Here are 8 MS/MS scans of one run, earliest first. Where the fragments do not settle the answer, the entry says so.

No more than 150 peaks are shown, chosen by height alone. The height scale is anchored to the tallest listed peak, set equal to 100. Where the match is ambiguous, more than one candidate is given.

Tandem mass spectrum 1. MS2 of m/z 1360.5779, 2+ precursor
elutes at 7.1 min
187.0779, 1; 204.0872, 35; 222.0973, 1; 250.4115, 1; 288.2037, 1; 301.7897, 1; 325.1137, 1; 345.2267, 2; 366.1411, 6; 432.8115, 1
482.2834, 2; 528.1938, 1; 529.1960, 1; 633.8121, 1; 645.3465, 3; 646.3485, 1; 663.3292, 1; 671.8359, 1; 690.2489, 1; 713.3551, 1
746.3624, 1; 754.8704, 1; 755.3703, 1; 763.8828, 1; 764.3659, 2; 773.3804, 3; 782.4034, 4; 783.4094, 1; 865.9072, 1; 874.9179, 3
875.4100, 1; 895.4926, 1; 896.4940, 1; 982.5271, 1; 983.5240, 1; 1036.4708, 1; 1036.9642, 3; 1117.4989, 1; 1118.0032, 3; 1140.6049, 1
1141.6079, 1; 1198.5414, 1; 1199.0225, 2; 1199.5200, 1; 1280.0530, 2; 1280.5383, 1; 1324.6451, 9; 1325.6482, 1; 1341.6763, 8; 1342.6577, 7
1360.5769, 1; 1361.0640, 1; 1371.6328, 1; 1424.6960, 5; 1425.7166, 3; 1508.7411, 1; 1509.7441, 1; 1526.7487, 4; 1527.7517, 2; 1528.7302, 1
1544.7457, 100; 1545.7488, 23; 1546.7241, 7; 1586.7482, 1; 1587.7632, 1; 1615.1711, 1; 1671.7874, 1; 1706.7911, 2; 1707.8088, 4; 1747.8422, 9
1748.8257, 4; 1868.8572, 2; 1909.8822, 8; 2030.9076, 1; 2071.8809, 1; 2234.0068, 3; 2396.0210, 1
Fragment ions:
345.2267: y3 +GLR
482.2834: y4 +H
645.3465: y5 +Y
782.4034: y6 +H
895.4926: y7 +I
982.5271: y8 +S
1140.6049: y10 +GT
204.0872: HexNAc
366.1411: HexHexNAc
1341.6763: Y0
1544.7457: Y1
1747.8422: Y2
1909.8822: Y3
2234.0068: Y5
1360.5769: prec²⁺
646.3485: y5 M+1
783.4094: y6 M+1
896.4940: y7 M+1
983.5240: y8 M+1
1141.6079: y10 M+1
1545.7488: Y1 M+1
Assignment: SN(+1378.48)GTSIHYHGLR
Reliability: 90%

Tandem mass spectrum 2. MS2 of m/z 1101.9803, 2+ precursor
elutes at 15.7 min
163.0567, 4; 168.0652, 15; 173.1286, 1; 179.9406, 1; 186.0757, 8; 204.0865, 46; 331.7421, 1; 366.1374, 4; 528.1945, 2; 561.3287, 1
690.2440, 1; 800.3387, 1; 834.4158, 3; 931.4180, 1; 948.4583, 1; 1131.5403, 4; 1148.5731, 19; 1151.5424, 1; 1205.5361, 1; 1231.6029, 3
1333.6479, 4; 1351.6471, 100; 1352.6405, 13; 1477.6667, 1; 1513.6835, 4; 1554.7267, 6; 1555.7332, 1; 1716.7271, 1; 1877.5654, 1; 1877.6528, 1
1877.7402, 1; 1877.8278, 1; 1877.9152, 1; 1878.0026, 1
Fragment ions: no assignments
Assignment: unidentified

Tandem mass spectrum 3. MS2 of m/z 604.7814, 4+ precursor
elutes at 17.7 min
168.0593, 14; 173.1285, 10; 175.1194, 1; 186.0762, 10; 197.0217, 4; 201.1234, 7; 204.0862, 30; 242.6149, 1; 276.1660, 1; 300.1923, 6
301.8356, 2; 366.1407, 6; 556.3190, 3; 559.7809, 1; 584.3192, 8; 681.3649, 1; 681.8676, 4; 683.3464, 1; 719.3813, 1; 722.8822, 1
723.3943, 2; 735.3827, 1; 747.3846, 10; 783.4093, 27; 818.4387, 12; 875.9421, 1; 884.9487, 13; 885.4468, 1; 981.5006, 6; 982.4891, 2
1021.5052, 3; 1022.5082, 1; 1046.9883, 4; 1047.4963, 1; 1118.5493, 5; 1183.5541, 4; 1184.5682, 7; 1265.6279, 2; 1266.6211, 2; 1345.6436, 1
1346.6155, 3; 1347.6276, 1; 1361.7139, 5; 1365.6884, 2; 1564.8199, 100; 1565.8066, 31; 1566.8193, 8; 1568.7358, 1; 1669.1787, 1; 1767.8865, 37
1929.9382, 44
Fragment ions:
175.1194: y1 +R
276.1660: y2 +T
201.1234: b2 +SI
300.1923: b3 +V
584.3192: b5 +FH
747.3846: b6 +Y
173.1285: a2
186.0762: HexNAc-H2O
204.0862: HexNAc
366.1407: HexHexNAc
681.3649: Y0²⁺
1564.8199: Y1
1767.8865: Y2
1929.9382: Y3
Assignment: SIVFHYPN(+1054.37)KTR
Reliability: 90%

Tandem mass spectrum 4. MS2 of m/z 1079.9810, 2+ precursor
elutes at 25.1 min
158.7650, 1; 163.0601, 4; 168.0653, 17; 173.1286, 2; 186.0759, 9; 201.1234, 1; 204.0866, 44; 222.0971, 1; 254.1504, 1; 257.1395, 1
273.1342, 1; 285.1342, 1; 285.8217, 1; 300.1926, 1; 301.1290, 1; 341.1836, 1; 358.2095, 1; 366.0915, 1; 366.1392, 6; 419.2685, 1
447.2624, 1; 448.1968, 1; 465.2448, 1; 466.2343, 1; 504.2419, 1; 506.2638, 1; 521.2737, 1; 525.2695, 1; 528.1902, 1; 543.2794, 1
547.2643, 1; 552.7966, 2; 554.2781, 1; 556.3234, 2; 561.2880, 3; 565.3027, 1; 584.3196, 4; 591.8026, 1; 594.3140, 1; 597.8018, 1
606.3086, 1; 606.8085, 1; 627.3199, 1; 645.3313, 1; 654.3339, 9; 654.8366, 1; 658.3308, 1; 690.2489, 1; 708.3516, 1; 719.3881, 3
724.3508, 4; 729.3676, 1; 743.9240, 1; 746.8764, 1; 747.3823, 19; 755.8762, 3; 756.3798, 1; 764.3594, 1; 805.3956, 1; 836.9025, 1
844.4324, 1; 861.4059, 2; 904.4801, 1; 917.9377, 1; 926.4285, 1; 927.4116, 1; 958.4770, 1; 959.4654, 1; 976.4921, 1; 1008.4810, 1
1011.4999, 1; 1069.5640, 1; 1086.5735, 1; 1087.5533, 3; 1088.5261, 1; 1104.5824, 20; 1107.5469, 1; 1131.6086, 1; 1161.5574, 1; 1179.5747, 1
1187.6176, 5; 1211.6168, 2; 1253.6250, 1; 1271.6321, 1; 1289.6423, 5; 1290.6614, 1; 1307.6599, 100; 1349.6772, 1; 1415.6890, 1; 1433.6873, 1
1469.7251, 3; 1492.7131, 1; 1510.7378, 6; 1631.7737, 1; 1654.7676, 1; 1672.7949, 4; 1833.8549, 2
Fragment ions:
201.1234: b2 +SI
300.1926: b3 +V
584.3196: b5 +FH
747.3823: b6 +Y
729.3676: b6-H2O
173.1286: a2
556.3234: a5
719.3881: a6
168.0653: HexNAc-2H2O
186.0759: HexNAc-H2O
204.0866: HexNAc
366.1392: HexHexNAc
528.1902: Hex2HexNAc
552.7966: Y0²⁺
654.3339: Y1²⁺
755.8762: Y2²⁺
1104.5824: Y0
1307.6599: Y1
1510.7378: Y2
1672.7949: Y3
257.1395: int. FH-CO
273.1342: int. HY-CO
285.1342: int. FH
301.1290: int. HY
448.1968: int. FHY
547.2643: int. VFHY
654.8366: Y1²⁺ M+1
756.3798: Y2²⁺ M+1
Assignment: SIVFHYPN(+1054.37)K
Reliability: 90%

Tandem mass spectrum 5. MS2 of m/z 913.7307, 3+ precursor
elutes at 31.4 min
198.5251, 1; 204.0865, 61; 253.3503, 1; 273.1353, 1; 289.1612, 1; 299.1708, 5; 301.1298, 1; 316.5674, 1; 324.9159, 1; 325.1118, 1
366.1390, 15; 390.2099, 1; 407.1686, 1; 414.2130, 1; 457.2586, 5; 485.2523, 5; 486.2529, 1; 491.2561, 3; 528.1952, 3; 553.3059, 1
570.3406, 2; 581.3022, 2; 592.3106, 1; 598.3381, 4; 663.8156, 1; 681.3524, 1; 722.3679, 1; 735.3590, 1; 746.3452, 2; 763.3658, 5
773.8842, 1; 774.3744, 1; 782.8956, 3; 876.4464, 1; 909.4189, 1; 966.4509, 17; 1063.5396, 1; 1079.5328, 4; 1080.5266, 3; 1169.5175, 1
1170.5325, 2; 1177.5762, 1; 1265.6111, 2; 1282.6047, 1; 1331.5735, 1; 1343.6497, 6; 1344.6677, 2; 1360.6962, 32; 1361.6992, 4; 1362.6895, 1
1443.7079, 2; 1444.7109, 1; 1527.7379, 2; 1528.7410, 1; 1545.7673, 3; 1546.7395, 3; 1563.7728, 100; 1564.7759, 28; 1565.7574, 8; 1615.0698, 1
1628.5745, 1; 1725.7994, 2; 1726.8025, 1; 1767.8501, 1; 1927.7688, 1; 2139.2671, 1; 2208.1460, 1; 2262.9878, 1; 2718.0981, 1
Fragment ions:
289.1612: y2 +NR
491.2561: y4 +TT
763.3658: y7 +GNT
876.4464: y8 +I
299.1708: b3 +LAN
485.2523: b4 +W
598.3381: b5 +I
746.3452: y7-NH3
581.3022: b5-NH3
570.3406: a5
204.0865: HexNAc
366.1390: HexHexNAc
528.1952: Hex2HexNAc
1360.6962: Y0
1563.7728: Y1
273.1353: int. NW-CO
301.1298: int. NW
414.2130: int. NWI
486.2529: b4 M+1
1361.6992: Y0 M+1
1564.7759: Y1 M+1
Assignment: LANWIGN(+1378.48)TTTNR
Reliability: 90%

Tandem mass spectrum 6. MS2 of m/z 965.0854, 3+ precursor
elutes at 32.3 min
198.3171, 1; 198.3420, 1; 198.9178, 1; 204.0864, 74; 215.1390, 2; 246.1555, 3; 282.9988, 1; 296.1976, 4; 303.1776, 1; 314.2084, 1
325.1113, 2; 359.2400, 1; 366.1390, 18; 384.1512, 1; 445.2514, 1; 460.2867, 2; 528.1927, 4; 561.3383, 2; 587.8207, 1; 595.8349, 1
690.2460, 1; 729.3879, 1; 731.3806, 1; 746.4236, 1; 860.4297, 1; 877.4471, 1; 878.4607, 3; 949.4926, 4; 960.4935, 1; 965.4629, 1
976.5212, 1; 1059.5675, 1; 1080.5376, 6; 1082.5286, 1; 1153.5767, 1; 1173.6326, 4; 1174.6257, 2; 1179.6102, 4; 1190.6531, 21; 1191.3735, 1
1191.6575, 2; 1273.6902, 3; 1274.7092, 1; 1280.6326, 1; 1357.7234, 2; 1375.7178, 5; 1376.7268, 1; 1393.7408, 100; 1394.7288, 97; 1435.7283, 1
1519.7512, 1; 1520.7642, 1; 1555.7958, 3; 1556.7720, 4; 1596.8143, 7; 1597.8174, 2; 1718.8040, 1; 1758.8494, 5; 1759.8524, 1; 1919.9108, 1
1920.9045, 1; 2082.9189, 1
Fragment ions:
246.1555: y2 +AR
460.2867: y4 +TI
561.3383: y5 +T
215.1390: b2 +IT
296.1976: b3-H2O
204.0864: HexNAc
366.1390: HexHexNAc
528.1927: Hex2HexNAc
1190.6531: Y0
1393.7408: Y1
1596.8143: Y2
1758.8494: Y3
1191.6575: Y0 M+1
1597.8174: Y2 M+1
1759.8524: Y3 M+1
Assignment: ITVMAN(+1702.58)TTIAR
Reliability: 90%

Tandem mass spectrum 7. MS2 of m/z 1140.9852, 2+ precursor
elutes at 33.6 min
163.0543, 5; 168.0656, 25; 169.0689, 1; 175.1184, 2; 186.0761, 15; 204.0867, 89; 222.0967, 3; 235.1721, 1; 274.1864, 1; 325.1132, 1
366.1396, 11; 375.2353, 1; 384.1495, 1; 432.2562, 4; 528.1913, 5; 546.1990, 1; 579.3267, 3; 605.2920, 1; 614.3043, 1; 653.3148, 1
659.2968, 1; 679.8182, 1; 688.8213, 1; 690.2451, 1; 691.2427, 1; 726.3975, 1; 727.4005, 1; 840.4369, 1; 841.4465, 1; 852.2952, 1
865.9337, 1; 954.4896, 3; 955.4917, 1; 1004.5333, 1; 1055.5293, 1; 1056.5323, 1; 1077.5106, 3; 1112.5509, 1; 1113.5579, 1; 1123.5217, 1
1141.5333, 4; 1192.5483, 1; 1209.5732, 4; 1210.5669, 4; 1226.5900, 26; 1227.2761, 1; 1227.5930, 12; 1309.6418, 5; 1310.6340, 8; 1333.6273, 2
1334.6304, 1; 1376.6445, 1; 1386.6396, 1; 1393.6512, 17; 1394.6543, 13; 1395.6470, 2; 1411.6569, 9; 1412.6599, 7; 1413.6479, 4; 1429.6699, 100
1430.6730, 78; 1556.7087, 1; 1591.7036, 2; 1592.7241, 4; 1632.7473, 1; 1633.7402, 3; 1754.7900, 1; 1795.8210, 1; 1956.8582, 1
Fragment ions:
175.1184: y1 +R
432.2562: y4 +GTV
579.3267: y5 +F
726.3975: y6 +F
840.4369: y7 +N
954.4896: y8 +N
1112.5509: y10 +GT
168.0656: HexNAc-2H2O
186.0761: HexNAc-H2O
204.0867: HexNAc
366.1396: HexHexNAc
528.1913: Hex2HexNAc
1226.5900: Y0
1429.6699: Y1
1632.7473: Y2
169.0689: HexNAc-2H2O M+1
727.4005: y6 M+1
841.4465: y7 M+1
955.4917: y8 M+1
1113.5579: y10 M+1
1227.5930: Y0 M+1
1430.6730: Y1 M+1
Assignment: N(+1054.37)GTNNFFGTVR
Reliability: 90%

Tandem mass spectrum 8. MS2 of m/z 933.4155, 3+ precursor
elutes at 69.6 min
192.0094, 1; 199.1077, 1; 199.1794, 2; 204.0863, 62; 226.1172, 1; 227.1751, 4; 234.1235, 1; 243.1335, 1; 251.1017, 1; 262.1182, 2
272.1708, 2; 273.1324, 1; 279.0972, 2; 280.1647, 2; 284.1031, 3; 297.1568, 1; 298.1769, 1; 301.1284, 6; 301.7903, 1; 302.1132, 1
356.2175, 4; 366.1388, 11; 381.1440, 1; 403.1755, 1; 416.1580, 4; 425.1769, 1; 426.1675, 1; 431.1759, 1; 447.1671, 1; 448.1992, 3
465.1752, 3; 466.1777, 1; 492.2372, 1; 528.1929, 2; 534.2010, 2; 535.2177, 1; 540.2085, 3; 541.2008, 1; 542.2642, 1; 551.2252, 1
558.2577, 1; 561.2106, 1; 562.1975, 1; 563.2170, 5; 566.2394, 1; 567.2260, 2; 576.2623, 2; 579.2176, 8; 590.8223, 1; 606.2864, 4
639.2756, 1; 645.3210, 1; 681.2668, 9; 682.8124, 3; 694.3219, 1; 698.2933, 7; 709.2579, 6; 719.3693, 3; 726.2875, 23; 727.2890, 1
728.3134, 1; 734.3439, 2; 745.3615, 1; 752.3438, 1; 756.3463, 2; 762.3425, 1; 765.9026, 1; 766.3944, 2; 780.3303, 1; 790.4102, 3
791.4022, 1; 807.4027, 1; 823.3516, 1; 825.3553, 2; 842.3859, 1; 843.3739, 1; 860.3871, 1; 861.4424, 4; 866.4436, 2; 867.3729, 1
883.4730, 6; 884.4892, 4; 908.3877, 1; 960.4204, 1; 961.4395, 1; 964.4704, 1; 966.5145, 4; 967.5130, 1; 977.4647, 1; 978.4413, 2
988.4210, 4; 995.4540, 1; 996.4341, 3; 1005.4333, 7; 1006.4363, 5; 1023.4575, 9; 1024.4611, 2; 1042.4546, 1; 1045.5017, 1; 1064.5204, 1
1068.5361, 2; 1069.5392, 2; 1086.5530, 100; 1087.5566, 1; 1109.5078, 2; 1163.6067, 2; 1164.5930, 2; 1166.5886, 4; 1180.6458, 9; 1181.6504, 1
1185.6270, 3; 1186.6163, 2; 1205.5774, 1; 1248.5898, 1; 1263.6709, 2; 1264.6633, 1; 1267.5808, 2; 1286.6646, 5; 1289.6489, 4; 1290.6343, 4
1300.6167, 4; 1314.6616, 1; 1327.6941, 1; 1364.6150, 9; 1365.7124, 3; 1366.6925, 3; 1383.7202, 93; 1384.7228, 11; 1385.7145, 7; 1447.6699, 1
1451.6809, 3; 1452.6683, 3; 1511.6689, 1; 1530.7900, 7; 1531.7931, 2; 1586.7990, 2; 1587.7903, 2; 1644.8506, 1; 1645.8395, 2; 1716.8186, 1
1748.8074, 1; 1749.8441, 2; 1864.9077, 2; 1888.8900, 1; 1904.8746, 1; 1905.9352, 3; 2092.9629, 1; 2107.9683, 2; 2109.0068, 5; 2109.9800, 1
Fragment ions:
883.4730: y8
1180.6458: y11 +PTV
279.0972: b2 +YD
465.1752: b3 +W
579.2176: b4 +N
726.2875: b5 +F
1023.4575: b8 +PTV
866.4436: y8-NH3
1163.6067: y11-NH3
562.1975: b4-NH3
709.2579: b5-NH3
551.2252: a4
698.2933: a5
204.0863: HexNAc
366.1388: HexHexNAc
528.1929: Hex2HexNAc
1905.9352: Y0
2109.0068: Y1
280.1647: int. PTV-H2O
297.1568: int. PQA
298.1769: int. PTV
416.1580: int. DWN
448.1992: int. WNF
466.1777: b3 M+1
727.2890: b5 M+1
1024.4611: b8 M+1
1181.6504: y11 M+1
Assignment: YDWNFPTVPQAALNN(+892.32)R
Reliability: 90%

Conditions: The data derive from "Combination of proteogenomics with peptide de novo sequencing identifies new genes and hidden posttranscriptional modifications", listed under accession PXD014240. The sample material stems from Sordaria macrospora. Proteogenomics study refining the genome annotation of the model fungus Sordaria macrospora by combining database searches, six-frame translation and de novo peptide sequencing. Wild-type mycelium was grown in different media (BMM, CM, SWG) and for different times (2 to 7 days) to cover developmental and physiological states, including detection of A-to-I RNA editing events. The sample was digested using trypsin.